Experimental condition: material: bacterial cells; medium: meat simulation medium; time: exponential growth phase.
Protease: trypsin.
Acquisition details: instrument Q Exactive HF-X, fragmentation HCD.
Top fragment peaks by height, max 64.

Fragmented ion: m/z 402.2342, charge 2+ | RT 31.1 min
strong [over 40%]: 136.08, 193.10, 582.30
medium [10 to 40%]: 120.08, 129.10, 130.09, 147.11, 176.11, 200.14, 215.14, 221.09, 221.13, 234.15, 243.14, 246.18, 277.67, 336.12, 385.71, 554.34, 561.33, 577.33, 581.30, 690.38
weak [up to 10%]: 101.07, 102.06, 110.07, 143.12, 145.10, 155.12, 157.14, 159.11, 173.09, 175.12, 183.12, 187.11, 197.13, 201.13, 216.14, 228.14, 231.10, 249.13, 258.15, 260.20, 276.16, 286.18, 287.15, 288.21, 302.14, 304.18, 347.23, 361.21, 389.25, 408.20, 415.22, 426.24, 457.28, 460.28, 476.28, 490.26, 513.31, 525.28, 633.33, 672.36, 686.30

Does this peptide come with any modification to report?
No reportable modification.

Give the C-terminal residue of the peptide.
The residue is lysine (K).

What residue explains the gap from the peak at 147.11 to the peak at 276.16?
They sit 129.05 apart, and that matches glutamate (E) (residue mass 129.04).

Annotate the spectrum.
147.11	y1 +K
276.16	y2 +E
389.25	y3 +L
460.28	y4 +A
561.33	y5 +T
690.38	y6 +E
243.14	b2 +LE
415.22	b4 +TA
129.10	y1-H2O
130.09	y1-NH3
258.15	y2-H2O
672.36	y6-H2O
215.14	a2
286.18	int TAL
302.14	int ETA
102.06	imm(E)

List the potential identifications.
LETALEK 99%